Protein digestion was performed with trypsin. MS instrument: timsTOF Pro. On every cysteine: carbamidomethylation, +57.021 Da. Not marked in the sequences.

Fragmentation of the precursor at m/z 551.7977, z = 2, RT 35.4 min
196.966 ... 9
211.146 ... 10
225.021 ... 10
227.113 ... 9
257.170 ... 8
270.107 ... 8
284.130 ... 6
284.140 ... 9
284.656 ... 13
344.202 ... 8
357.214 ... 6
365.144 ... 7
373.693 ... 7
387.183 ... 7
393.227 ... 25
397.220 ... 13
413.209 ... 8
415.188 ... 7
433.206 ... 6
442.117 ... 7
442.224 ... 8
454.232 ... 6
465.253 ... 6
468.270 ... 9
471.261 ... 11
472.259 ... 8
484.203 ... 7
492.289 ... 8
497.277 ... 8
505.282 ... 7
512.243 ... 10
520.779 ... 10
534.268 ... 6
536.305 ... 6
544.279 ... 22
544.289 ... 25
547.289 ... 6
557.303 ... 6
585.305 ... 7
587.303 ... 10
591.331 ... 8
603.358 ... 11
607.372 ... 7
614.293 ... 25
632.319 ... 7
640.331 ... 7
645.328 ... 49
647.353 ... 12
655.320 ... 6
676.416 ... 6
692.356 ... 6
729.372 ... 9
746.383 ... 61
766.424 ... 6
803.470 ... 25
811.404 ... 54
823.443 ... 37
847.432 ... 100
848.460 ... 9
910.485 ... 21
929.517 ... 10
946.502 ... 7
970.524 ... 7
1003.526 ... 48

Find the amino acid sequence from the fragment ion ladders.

The precursor m/z of 551.7977 at charge 2+ translates to a neutral mass of 1101.581 Da.

The y series goes from the C-terminus, and its starting value is water plus a proton (19.018):
y2 227.113: +208.095 = a gap consistent with A + H
y4 397.220: +170.107 = a gap consistent with A + V, or G + L/I
y5 544.289: +147.069 = F
y7 746.383: +202.094 = a gap consistent with A + M, or T + T
y8 847.432: +101.049 = T
y9 946.502: +99.070 = V
y10 1003.526: +57.024 = G
Last y ion to whole peptide (MH+): 99.06 = V

Reading, N- to C-terminus: VGVT[202.094 Da]F[170.107 Da][208.095 Da] (unresolved stretches are given as masses).

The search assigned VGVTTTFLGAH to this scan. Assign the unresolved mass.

202.094 Da is TT, whose residues add up to 202.095.
170.107 Da is LG, whose residues add up to 170.106.
208.095 Da is AH, whose residues add up to 208.096.
Total: 1101.582 Da calculated, 1101.581 Da from the precursor.

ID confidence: 0.99
Ion assignments: y2 = 227.113, b4 = 357.214, y7++ = 373.693, y4 = 397.220, y5 = 544.289, y7 = 746.383, y8 = 847.432, b10-H2O = 929.517, y9 = 946.502, y10 = 1003.526